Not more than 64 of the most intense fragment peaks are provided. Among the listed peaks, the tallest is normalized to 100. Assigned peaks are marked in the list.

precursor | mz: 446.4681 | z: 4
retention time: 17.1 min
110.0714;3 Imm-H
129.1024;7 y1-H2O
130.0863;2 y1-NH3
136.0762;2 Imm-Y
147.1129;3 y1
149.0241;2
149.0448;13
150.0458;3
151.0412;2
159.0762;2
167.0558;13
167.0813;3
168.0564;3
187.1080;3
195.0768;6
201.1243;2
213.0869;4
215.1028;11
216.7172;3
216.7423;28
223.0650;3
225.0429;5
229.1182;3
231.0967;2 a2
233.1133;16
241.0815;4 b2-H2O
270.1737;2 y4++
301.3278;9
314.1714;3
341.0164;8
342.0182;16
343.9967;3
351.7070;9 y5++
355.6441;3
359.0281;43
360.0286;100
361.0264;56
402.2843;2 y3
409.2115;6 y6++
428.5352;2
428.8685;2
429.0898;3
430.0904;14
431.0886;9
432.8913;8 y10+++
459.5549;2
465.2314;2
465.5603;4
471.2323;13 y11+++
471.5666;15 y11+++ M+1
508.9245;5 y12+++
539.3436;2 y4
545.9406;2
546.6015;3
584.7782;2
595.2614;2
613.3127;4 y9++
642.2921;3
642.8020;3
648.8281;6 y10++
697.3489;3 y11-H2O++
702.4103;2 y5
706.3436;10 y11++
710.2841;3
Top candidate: EEIDAHRDDYHRVK
Confidence: very strong, 99%
Molecular formula: C75H115N25O26
Intensity explained: 21%
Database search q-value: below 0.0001
From protein: Spectrin beta chain, erythrocytic (Sptb, P15508)
Protein positions: 1100-1113
Precursor neutral mass: 1781.843 Da

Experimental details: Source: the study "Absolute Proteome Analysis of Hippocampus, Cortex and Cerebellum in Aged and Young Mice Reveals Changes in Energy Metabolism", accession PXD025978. The sample under study is from Mus musculus. Recorded for this sample: strain: C57BL/10J; extract: SDS lysate, MED FASP LysC and trypsin digest. Proteolysis was carried out with trypsin. Spectra were acquired by HCD fragmentation; the instrument was Q Exactive HF.